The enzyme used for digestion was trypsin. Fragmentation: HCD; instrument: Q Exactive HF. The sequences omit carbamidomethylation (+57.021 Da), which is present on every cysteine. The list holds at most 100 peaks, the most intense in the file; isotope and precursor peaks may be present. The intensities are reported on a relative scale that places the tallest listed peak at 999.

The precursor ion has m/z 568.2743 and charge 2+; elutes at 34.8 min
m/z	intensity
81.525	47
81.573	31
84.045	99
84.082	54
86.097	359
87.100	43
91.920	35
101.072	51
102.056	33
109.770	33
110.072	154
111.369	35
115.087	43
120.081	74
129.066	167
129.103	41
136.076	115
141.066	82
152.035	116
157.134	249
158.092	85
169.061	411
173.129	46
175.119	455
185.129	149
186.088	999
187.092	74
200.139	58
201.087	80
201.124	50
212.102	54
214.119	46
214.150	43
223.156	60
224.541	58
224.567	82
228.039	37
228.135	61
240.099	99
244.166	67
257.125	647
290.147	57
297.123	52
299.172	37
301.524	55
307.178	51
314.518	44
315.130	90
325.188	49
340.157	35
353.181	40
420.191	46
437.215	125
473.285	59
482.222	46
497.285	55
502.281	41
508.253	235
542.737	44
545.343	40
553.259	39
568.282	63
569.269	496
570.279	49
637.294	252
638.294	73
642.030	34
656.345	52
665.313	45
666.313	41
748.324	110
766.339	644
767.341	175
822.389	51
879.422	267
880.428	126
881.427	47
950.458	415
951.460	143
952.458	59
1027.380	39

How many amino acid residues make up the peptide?
Number of residues: 10.

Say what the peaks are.
175.119 y_1
290.147 y_2
437.215 y_3
508.253 y_4
637.294 y_5
766.339 y_6
879.422 y_7
950.458 y_8
186.088 b_2
257.125 b_3
420.191 y_3-NH3
748.324 y_6-H2O
169.061 b_2-NH3
240.099 b_3-NH3
353.181 b_4-NH3
482.222 b_5-NH3
158.092 a_2
157.134 internal AI-CO
185.129 internal AI
201.087 internal EA
84.045 imm E-H2O
86.097 imm L/I
101.072 imm Q
102.056 imm E
120.081 imm F
87.100 imm L/I isotope
187.092 b_2 isotope
638.294 y_5 isotope
767.341 y_6 isotope
880.428 y_7 isotope
881.427 y_7 2nd isotope
951.460 y_8 isotope
952.458 y_8 2nd isotope

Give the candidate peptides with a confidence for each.
GQAIEEAFDR
Assignment confidence: 0.99
Runners-up: n/a

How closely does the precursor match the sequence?
Expected m/z 568.2726; deviation +3.1 ppm.

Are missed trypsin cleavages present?
There are none.